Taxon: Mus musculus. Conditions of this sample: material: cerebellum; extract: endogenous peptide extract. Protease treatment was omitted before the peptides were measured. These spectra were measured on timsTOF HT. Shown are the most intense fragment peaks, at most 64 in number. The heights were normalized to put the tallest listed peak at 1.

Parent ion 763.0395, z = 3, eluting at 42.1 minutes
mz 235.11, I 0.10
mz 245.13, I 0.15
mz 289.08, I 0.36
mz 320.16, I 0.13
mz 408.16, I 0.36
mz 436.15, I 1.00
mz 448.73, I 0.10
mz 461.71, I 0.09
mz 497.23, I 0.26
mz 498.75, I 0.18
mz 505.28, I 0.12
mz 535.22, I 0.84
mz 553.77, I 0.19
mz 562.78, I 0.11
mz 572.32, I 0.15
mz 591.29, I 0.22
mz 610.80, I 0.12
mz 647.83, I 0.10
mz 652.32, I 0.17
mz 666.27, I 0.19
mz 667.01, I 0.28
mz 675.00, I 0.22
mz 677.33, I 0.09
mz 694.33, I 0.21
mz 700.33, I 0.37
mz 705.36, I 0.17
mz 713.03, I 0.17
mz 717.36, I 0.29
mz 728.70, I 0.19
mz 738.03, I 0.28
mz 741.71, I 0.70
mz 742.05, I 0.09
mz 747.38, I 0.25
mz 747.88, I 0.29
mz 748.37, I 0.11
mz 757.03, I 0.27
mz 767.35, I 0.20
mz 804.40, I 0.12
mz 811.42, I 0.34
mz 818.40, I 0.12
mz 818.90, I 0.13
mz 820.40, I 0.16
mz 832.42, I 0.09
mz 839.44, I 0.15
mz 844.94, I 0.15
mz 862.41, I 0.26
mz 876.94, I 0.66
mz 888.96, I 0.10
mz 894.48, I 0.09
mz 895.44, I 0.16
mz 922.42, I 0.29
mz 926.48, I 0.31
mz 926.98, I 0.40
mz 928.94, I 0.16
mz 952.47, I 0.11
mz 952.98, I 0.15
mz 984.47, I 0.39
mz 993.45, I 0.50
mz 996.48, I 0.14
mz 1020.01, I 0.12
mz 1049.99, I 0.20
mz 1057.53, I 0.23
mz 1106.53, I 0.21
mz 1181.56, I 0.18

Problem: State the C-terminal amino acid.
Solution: The residue is glycine (G).

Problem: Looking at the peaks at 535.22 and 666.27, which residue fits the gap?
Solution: Taking the difference yields 131.05, in agreement with methionine (M), residue mass 131.04.

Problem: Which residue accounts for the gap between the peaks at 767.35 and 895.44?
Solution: Spacing 128.09 -> lysine (K), residue mass 128.09.

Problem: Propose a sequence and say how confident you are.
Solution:
1. [Acetyl]-MDFVMKQALGGATKDM[Oxidation]GKMLG 90%
2. [Acetyl]-MDFVMKQALGGATKDMGKM[Oxidation]LG 5%
The peaks do not settle the modification site.

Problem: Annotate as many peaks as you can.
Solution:
b3	436.15
b4	535.22
parent-CH4SO³⁺	741.71
y17²⁺	876.94
b8	993.45
y18²⁺ isotope	926.98
b18²⁺	984.47
a3	408.16
b2	289.08
y16²⁺	811.42
y18²⁺	926.48
b7	922.42
y15²⁺ isotope	747.88
y19³⁺	667.01
parent-H2O³⁺	757.03
b8²⁺	497.23
y15²⁺	747.38
y20²⁺	1057.53
y12²⁺	591.29
b9	1106.53
y7	767.35
b19²⁺	1049.99
b9²⁺	553.77
b5	666.27
y12	1181.56
y9²⁺	498.75
y20³⁺	705.36
y6	652.32
y8	895.44
y17-CH4SO²⁺	844.94
y9	996.48
b15²⁺ isotope	818.90
y3	320.16
b15²⁺	818.40
b11²⁺	610.80
y5	505.28
y11²⁺	562.78
y13²⁺	647.83
b7²⁺	461.71
y18-CH4SO²⁺	894.48